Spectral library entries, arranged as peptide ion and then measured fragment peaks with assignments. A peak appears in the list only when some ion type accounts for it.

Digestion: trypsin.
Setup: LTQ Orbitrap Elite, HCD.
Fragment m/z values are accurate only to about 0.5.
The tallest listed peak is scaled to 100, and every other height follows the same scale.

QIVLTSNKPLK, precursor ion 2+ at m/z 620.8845
129.0	12% (y1-H2O+)
147.0	11% (y1+)
214.2	65% (a2+)
224.2	17% (b2-H2O+)
242.2	38% (b2+)
323.3	17% (b3-H2O+)
324.2	19% (b3-NH3+)
341.2	21% (b3+)
357.2	24% (y3+)
394.3	7% (y7++)
436.3	10% (b4-H2O+)
450.9	16% (y8++)
454.5	6% (b4+)
485.4	7% (y4+)
500.4	21% (y9++)
538.4	8% (b5-NH3+)
556.9	8% (y10++)
599.5	6% (y5+)
611.9	100% (precursor-H2O++)
686.4	25% (y6+)
687.4	7% (y6+ 13C)
787.5	57% (y7+)
788.5	21% (y7+ 13C)
866.5	5% (b8-H2O+)
900.6	52% (y8+)
901.6	20% (y8+ 13C)
999.7	73% (y9+)
1000.7	32% (y9+ 13C)
Conf.: very strong, 99%

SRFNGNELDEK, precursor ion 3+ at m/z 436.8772
120.1	47% (immonium F)
129.1	38% (y1-H2O+)
147.1	44% (y1+)
226.2	12% (b2-H2O+)
227.1	41% (b2-NH3+)
244.2	43% (b2+)
276.2	66% (y2+)
373.2	15% (b3-H2O+ or y3-H2O+)
391.2	100% (y3+ or b3+)
477.3	8% (a4+)
504.3	44% (y4+)
544.3	9% (b5-H2O+)
562.3	42% (b5+)
563.3	14% (b5+ 13C)
633.4	25% (y5+)
634.3	9% (y5+ 13C)
676.4	26% (b6+)
677.4	12% (b6+ 13C)
805.4	12% (b7+)
Conf.: very strong, 99%

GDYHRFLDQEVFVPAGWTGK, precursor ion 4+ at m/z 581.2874
187.2	36% (y2-NH3+)
287.1	7% (y3-H2O+)
358.9	60% (y7++)
491.3	6% (y4+)
548.3	13% (y5+)
549.3	6% (y5+ 13C)
566.7	12% (b9++)
617.4	14% (y16+++)
619.3	15% (y6+)
631.6	100% (b10++)
680.8	46% (b11++)
716.4	53% (y7+)
754.6	40% (b12++)
803.9	6% (b13++)
962.5	9% (y9+)
Conf.: very strong, 99%

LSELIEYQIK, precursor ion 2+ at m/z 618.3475
129.1	26% (y1-H2O+)
136.1	27% (immonium Y)
147.1	19% (y1+)
173.1	72% (a2+)
183.1	32% (b2-H2O+)
201.2	58% (b2+)
242.2	41% (y2-H2O+)
260.2	42% (y2+)
312.2	67% (b3-H2O+)
330.2	58% (b3+)
388.3	20% (y3+)
415.3	22% (a4+)
443.3	30% (b4+)
551.4	49% (y4+)
680.4	84% (y5+)
681.4	30% (y5+ 13C)
793.5	100% (y6+)
794.4	38% (y6+ 13C)
889.5	40% (y7-NH3+)
906.6	51% (y7+)
907.6	21% (y7+ 13C)
976.6	53% (b8+)
977.6	22% (b8+ 13C)
1035.6	51% (y8+)
1122.7	39% (y9+)
1123.7	19% (y9+ 13C)
Conf.: very strong, 99%

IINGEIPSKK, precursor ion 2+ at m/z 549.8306
129.1	10% (y1-H2O+)
147.1	12% (y1+)
199.2	89% (a2+)
227.2	35% (b2+)
275.2	5% (y2+)
313.2	16% (a3+)
341.2	7% (b3+)
436.8	21% (y8++)
441.3	4% (y4-H2O+)
459.3	42% (y4+)
460.3	10% (y4+ 13C)
493.5	27% (y9++)
527.3	7% (b5+)
541.0	8% (precursor-H2O++)
572.4	12% (y5+)
701.4	6% (y6+)
758.5	24% (y7+)
759.4	9% (y7+ 13C)
854.5	4% (y8-H2O+)
855.6	15% (y8-NH3+)
856.5	4% (y8-NH3+ 13C)
872.6	100% (y8+)
873.5	35% (y8+ 13C)
985.7	12% (y9+)
986.6	6% (y9+ 13C)
Conf.: very strong, 99%